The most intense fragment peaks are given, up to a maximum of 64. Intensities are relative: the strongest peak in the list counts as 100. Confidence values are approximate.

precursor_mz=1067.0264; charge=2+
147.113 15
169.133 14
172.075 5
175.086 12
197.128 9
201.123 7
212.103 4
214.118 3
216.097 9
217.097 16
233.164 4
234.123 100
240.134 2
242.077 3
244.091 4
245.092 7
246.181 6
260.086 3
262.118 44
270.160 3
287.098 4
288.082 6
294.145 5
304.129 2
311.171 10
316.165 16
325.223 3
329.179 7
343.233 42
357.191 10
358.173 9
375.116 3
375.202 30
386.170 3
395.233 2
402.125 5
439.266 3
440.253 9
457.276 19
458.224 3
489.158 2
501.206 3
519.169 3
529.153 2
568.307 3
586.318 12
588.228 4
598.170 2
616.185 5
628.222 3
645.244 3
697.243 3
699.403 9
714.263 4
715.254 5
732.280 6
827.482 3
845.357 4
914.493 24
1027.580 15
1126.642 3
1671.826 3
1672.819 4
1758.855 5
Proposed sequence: NFLSGSD(+57.02)DNVISQIENPVK
How sure: toss-up, 40%
Alternative assignments: NFLSGSDD(+57.02)NVISQIENPVK - long shot, 35%
Same sequence; the site is what is uncertain.
Neutral mass: 2132.038 Da
Ion assignments (top candidate):
147.113 15 y1
169.133 14 internal-PV-CO
172.075 5 ?
175.086 12 ?
197.128 9 internal-PV
201.123 7 internal-LS
212.103 4 internal-NP
214.118 3 internal-NV
216.097 9 internal-SQ
217.097 16 ?
233.164 4 ?
234.123 100 a2
240.134 2 ?
242.077 3 internal-SD(+57.02)-H2O
244.091 4 internal-EN
245.092 7 b2-NH3
246.181 6 y2
260.086 3 internal-SD(+57.02)
262.118 44 b2
270.160 3 ?
287.098 4 ?
288.082 6 internal-D(+57.02)D
294.145 5 ?
304.129 2 ?
311.171 10 internal-NPV
316.165 16 ?
325.223 3 y3-H2O
329.179 7 internal-ISQ
343.233 42 y3
357.191 10 b3-H2O
358.173 9 b3-NH3
375.116 3 internal-SD(+57.02)D
375.202 30 b3
386.170 3 ?
395.233 2 ?
402.125 5 internal-D(+57.02)DN
439.266 3 y4-H2O
440.253 9 y4-NH3
457.276 19 y4
458.224 3 internal-SQIE
489.158 2 internal-SD(+57.02)DN
501.206 3 ?
519.169 3 ?
529.153 2 ?
568.307 3 y5-H2O
586.318 12 y5
588.228 4 ?
598.170 2 ?
616.185 5 ?
628.222 3 ?
645.244 3 ?
697.243 3 ?
699.403 9 y6
714.263 4 ?
715.254 5 ?
732.280 6 ?
827.482 3 ?
845.357 4 ?
914.493 24 y8
1027.580 15 y9
1126.642 3 y10
1671.826 3 y15
1672.819 4 y15 iso1
1758.855 5 y16

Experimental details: Cleavage enzyme: trypsin. The data were collected using HCD fragmentation.